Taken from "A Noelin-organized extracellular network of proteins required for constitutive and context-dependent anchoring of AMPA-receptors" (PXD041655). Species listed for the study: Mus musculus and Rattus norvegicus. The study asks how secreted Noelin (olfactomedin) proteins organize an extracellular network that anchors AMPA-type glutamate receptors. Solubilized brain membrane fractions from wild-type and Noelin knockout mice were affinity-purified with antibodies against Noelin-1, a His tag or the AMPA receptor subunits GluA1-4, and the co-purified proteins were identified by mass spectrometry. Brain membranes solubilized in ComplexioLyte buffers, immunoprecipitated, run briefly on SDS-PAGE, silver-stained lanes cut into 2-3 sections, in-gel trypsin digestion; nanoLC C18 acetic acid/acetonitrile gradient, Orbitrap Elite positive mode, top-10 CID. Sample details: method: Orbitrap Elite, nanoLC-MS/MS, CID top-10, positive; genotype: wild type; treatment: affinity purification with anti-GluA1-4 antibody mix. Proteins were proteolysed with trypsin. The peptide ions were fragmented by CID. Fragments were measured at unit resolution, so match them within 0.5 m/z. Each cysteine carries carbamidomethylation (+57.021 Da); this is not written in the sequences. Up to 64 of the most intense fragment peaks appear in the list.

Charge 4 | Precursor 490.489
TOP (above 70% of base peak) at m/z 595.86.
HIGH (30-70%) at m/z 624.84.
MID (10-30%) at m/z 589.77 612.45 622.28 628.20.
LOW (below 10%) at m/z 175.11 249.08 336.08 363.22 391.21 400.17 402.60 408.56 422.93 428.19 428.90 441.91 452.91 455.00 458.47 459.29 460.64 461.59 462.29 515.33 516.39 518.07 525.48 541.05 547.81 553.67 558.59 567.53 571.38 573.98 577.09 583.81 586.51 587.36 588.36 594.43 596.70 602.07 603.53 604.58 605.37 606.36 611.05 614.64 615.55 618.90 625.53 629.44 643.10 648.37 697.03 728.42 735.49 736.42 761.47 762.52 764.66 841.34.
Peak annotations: y16 3+ at 595.86, y17 3+ at 624.84, b12 2+ at 612.45, y10 2+ or y16-H2O 3+ at 589.77, y5 at 605.37, y3 at 391.21, y5-H2O at 587.36, y5 isotope at 606.36, b2 at 175.11, y5-H2O isotope at 588.36
ID: SSGSLGHRPSQEMDVMLK (0.99)
Mods: none | Molecular formula: C80H135N25O28S2 | From protein: Centrosomal protein of 170 kDa (Cep170, Q6A065) | Location: 460-477 | Precursor neutral mass: 1957.927 Da